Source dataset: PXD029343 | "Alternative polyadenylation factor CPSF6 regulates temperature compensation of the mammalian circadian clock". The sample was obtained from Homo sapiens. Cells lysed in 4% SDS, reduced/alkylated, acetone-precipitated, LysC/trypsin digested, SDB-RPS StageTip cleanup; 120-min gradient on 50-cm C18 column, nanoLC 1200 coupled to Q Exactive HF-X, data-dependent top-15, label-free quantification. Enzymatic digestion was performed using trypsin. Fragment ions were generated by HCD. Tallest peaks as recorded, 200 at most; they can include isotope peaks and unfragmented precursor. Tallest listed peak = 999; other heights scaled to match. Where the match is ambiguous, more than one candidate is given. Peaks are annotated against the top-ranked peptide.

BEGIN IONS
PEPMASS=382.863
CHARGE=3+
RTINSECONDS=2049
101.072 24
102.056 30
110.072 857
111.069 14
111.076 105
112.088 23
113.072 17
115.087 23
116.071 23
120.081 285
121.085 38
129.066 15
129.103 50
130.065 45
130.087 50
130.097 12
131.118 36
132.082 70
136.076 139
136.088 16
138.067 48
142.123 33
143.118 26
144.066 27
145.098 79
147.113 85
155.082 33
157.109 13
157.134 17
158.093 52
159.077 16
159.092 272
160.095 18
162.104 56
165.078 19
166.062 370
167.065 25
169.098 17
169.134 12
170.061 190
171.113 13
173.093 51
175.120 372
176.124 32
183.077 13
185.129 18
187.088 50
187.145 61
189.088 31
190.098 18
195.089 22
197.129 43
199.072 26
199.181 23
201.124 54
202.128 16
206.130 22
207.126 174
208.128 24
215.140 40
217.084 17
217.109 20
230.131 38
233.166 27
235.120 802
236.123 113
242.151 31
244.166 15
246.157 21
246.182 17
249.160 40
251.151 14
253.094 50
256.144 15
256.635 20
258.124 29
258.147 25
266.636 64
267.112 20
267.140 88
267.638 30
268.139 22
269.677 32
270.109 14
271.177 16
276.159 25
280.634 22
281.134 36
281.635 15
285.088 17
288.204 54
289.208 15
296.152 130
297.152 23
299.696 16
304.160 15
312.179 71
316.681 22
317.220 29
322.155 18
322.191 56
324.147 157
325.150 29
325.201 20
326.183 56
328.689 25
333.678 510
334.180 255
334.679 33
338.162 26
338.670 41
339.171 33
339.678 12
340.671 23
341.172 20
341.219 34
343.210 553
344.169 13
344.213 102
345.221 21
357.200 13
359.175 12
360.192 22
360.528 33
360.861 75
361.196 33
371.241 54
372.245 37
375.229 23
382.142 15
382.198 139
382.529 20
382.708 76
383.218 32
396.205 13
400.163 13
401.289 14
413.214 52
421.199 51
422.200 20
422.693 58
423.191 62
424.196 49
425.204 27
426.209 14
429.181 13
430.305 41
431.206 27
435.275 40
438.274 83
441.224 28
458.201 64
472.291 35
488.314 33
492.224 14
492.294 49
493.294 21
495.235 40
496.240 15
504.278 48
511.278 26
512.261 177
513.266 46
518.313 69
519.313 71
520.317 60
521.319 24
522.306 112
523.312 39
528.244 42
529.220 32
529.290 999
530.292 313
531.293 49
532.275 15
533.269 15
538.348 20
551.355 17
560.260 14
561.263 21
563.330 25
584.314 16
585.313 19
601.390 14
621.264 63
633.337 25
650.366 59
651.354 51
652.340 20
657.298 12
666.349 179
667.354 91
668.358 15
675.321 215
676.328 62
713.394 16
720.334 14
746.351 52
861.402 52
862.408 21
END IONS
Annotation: imm(E) (102.056), imm(H) (110.072), imm(H) isotope (111.076), imm(R-NH3) (112.088), imm(Y) (136.076), y1-H2O (157.109), y1-NH3 (158.093), imm(W) (159.092), imm(W) isotope (160.095), y1 (175.120), y1 isotope (176.124), a2 (187.145), b2-H2O (197.129), b2 (215.140), y4++ (256.635), y2 (312.179), y5++ (338.162), int(TAW) (359.175), y6-NH3++ (422.693), y6-NH3++ isotope (423.191), y6++ (431.206), y3 (441.224), int(AWYA) (492.224), y4-NH3 (495.235), y4-NH3 isotope (496.240), y4 (512.261), y4 isotope (513.266), y5 (675.321), y5 isotope (676.328), y6 (861.402), y6 isotope (862.408)
Proposed sequence: ITAWYAEHR
Estimated confidence: very strong
Runners-up: none in contention
Explained intensity: 23%; Backbone bonds with an ion: 7 of 8; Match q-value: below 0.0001; Taxon: Homo sapiens; Precursor neutral mass: 1145.567 Da